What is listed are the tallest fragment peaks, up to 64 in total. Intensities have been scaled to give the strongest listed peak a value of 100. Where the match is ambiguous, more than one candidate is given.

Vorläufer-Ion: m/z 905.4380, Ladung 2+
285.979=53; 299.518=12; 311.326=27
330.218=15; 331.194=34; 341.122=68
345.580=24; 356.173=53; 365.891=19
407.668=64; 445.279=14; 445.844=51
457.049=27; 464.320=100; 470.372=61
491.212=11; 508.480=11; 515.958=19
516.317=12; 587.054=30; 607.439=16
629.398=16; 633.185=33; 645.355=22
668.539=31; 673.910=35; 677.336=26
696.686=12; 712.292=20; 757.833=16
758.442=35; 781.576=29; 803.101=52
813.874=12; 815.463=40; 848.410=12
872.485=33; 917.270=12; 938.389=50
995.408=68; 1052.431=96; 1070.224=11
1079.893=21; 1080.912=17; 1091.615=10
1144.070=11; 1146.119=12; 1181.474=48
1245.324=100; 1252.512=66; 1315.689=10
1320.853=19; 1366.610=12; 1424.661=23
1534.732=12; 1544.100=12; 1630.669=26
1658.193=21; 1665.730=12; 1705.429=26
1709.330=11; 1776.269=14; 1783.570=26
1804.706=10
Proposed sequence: IALFIAEGGPEC[+58.0055]FQQ[+0.9840]K 50%; alternatively IALFIAEGGPEC[+58.0055]FQ[+0.9840]QK 40%
Localization is not certain.
Source protein: 27 kDa glycoprotein (Q8T113); Position in protein: 135-150; Protein's organism: Bombyx mori; Neutral mass: 1808.861 Da
Marked peaks (best match): 712.292 y5 | 938.389 y7 | 995.408 y8 | 1052.431 y9 | 1181.474 y10 | 1252.512 y11 | 445.279 b4 | 629.398 b6 | 758.442 b7 | 815.463 b8 | 872.485 b9 | 1534.732 b14

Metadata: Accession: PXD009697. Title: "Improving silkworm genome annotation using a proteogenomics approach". The biological material was derived from Bombyx mori. Protein cleavage by trypsin. The measurements were made on LTQ Orbitrap.